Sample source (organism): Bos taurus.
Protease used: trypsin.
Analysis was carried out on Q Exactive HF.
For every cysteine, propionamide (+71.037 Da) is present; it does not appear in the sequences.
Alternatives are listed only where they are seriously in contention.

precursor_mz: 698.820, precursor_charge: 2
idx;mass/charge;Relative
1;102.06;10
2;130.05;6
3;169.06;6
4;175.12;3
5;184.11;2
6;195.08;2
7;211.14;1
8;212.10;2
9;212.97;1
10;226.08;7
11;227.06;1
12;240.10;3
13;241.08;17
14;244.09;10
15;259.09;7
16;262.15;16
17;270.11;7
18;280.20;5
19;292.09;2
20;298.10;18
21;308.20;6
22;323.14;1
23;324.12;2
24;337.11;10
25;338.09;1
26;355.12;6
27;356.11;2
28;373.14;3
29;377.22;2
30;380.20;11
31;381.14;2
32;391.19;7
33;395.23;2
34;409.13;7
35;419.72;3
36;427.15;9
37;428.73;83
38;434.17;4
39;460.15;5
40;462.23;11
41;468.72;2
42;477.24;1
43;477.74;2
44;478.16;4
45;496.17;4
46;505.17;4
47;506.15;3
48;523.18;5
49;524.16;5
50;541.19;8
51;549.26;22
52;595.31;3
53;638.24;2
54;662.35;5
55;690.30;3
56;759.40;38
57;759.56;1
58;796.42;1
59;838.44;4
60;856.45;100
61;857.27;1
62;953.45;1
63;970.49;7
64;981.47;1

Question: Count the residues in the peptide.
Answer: Peptide length = 13 residues.

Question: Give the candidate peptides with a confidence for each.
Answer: (pyro)-QGEENPPLSAESR, probability 99%

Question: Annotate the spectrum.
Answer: y8 856.45; y8²⁺ 428.73; y7 759.40; y5 549.26; b3 298.10; internal EE-H2O 241.08; y2 262.15; y7²⁺ 380.20; y4 462.23; internal EN 244.09; immonium E 102.06; b4 427.15; b5 541.19; y9 970.49; y3 391.19; internal EN-H2O 226.08; b4-H2O 409.13; a3 270.11; internal EE 259.09; internal EEN-H2O 355.12; internal PPL 308.20; b2 169.06; b5-H2O 523.18; y6 662.35; b5-NH3 524.16; y8-H2O 838.44; internal EEN 373.14; internal PPLSAE 595.31; y1 175.12; y8-H2O²⁺ 419.72; p-NH3²⁺ 690.30; internal PPLS 395.23; internal NP 212.10; internal NP-CO 184.11; b6 638.24; internal PL 211.14; y9-NH3²⁺ 477.24

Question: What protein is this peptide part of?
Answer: Dimethylglycine dehydrogenase (DMGDH, F1MDJ6), residues 33 to 45.

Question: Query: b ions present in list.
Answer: b2, b3, b4, b5 and b6.

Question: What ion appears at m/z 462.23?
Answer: The signal at m/z 462.23 is annotated y4: the last 4 residues (AESR), charge 1+.